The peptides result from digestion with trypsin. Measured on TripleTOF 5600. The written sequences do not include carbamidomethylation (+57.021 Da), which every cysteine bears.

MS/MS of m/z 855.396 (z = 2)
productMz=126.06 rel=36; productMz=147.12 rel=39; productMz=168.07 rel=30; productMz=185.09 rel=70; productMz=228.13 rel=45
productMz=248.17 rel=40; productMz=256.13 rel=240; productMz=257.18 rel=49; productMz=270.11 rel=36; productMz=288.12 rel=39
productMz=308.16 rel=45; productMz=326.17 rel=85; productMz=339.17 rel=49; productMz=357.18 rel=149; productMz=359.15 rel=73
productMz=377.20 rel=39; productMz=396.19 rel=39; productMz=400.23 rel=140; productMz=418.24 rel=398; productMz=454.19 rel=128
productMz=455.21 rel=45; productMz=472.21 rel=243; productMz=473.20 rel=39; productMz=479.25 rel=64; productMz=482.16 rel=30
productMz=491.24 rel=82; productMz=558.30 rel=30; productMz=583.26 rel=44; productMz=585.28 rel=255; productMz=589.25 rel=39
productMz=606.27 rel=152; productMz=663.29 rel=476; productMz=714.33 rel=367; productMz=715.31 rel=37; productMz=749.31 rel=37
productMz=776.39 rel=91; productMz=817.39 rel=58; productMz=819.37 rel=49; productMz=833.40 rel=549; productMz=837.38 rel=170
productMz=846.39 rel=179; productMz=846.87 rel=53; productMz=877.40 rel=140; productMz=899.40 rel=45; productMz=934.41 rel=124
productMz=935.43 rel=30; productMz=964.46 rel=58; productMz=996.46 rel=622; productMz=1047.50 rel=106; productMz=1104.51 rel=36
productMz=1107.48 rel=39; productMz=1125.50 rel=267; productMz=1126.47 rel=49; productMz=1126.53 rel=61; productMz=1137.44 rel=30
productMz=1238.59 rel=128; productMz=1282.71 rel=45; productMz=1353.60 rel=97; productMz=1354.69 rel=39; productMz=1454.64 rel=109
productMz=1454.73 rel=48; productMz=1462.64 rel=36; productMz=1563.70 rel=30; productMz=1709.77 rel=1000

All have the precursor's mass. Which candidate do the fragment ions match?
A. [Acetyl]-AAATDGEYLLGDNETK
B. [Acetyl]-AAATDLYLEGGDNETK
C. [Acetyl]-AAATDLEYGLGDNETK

[Acetyl]-AAATDLEYGLGDNETK, candidate C. The number of matched b and y ions is 18 for A, 18 for B and 24 for C.

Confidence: very high, 99%
Peak assignments: y9 (996.46) | y8 (833.40) | y6 (663.29) | b7 (714.33) | y10 (1125.50) | b6 (585.28) | b5 (472.21) | b3 (256.13) | precursor-H2O 2+ (846.39) | y5 (606.27) | b4 (357.18) | b8 (877.40) | b5-H2O (454.19) | y11 (1238.59) | b9 (934.41) | y13 (1454.64) | b10 (1047.50) | y12 (1353.60) | y7 (776.39) | y4 (491.24) | AATD internal (359.15) | b2 (185.09) | precursor-NH3 2+ (846.87) | b4-H2O (339.17) | a3 (228.13) | y1 (147.12) | ATD internal (288.12) | y3 (377.20) | y5-NH3 (589.25) | y10-H2O (1107.48) | b14 (1462.64) | ATD-H2O internal (270.11) | b11 (1104.51) | b15 (1563.70)